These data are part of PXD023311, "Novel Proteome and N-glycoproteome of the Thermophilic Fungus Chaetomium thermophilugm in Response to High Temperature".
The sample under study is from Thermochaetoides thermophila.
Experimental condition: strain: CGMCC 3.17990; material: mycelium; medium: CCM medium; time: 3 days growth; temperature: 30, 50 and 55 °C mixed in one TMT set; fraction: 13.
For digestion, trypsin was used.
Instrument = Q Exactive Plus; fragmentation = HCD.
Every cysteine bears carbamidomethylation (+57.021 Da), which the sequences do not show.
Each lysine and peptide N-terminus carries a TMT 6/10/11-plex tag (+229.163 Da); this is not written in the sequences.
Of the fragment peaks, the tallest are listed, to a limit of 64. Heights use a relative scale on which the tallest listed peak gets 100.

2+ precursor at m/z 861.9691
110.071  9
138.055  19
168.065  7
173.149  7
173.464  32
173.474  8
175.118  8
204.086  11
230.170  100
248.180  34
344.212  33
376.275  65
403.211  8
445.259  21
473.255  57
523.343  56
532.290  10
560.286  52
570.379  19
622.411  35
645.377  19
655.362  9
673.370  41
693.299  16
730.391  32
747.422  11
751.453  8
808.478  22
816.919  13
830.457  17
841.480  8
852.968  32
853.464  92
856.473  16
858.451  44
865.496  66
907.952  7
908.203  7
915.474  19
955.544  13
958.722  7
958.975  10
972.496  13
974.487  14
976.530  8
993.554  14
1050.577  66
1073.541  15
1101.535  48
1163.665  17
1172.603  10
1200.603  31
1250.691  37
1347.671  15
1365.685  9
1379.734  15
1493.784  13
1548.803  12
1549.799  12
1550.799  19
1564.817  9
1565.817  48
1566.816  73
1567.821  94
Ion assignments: 376.275 (y1 +K); 523.343 (y2 +F); 622.411 (y3 +V); 751.453 (y4 +E); 808.478 (y5 +G); 865.496 (y6 +G); 993.554 (y7 +Q); 1050.577 (y8 +G); 1163.665 (y9 +L); 1250.691 (y10 +S); 1379.734 (y11 +E); 344.212 (b1 +N); 473.255 (b2 +E); 560.286 (b3 +S); 673.370 (b4 +L); 730.391 (b5 +G); 858.451 (b6 +Q); 915.474 (b7 +G); 972.496 (b8 +G); 1101.535 (b9 +E); 1200.603 (b10 +V); 1347.671 (b11 +F); 976.530 (y7-17); 655.362 (b4-18); 445.259 (a2); 532.290 (a3); 645.377 (a4); 830.457 (a6); 1073.541 (a9); 1172.603 (a10); 852.968 (p-18^2); 853.464 (p-17^2); 230.170 (whole tag)
Likeliest peptide: NESLGQGGEVFK 99%
PTMs: only the fixed ones; Molecular formula: C70[13C]8H125N17[15N]2O24; Precursor error: -6.8 ppm; Bond coverage: 11 of 11; From protein: homogentisate 1,2-dioxygenase (CTHT_0044520, G0S946); Position in protein: 88-99; Stretches of unproven order: none